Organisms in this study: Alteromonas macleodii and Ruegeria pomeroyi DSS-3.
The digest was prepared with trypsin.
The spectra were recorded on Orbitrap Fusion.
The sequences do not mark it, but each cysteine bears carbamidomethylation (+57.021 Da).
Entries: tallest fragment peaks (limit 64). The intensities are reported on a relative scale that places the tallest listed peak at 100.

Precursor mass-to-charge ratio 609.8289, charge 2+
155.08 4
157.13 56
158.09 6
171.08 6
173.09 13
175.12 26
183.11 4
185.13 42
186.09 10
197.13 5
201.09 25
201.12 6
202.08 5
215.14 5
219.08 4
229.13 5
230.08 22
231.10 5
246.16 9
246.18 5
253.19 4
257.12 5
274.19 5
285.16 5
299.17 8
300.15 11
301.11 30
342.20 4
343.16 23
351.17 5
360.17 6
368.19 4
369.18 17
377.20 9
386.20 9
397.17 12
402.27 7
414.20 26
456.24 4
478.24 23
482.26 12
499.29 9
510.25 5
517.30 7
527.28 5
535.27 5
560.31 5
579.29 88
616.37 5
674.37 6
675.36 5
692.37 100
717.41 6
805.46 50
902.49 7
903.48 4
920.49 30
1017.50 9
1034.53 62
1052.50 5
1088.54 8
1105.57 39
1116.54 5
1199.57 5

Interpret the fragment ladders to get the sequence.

Since the precursor at m/z 609.8289 has charge 2+, its neutral mass is 1217.643 Da.

Start at 19.018 (water plus a proton) and follow the y series from the C-terminus:
y1 175.12: +156.10 = R
y2 246.16: +71.04 = A
y3 377.20: +131.04 = M
y4 478.24: +101.04 = T
y5 579.29: +101.05 = T
y6 692.37: +113.08 = L/I
y7 805.46: +113.09 = L/I
y8 920.49: +115.03 = D
y9 1034.53: +114.04 = N
y10 1105.57: +71.04 = A
Step from the final y ion to the whole peptide (MH+): 113.08 = L/I

b-ion ladder, read starting at the N-terminus, from a single proton (1.007):
b2 185.13: +184.12 = a mass that would fit A + L/I
b3 299.17: +114.04 = N
b4 414.20: +115.03 = D
b5 527.28: +113.08 = L/I

Assigned peptide IANDLLTTMAR, theoretical mass 1217.644 Da. Note that the steps do not separate L from I.

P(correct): 99%
Marked peaks: 175.12: y1+; 246.16: y2+; 377.20: y3+; 478.24: y4+; 579.29: y5+; 692.37: y6+; 805.46: y7+; 920.49: y8+; 1034.53: y9+; 1105.57: y10+; 185.13: b2+; 299.17: b3+; 414.20: b4+; 527.28: b5+; 158.09: y1-NH3+; 229.13: y2-NH3+; 360.17: y3-NH3+; 674.37: y6-H2O+; 1017.50: y9-NH3+; 1088.54: y10-NH3+; 397.17: b4-NH3+; 510.25: b5-NH3+; 157.13: a2+; 386.20: a4+; 499.29: a5+; 186.09: internal-AN; 197.13: internal-LT-H2O; 202.08: internal-ND-CO; 215.14: internal-LT; 230.08: internal-ND; 301.11: internal-AND; 342.20: internal-DLL; 343.16: internal-NDL; 456.24: internal-NDLL
Looks chimeric with: AEVIGNLTEGQTVDGVVK, charge 3, m/z 610.33; its peaks: 201.09: b2+; 246.18: y2+; 300.15: b3+; 402.27: y4+; 517.30: y5+; 616.37: y6+; 717.41: y7+; 902.49: y9+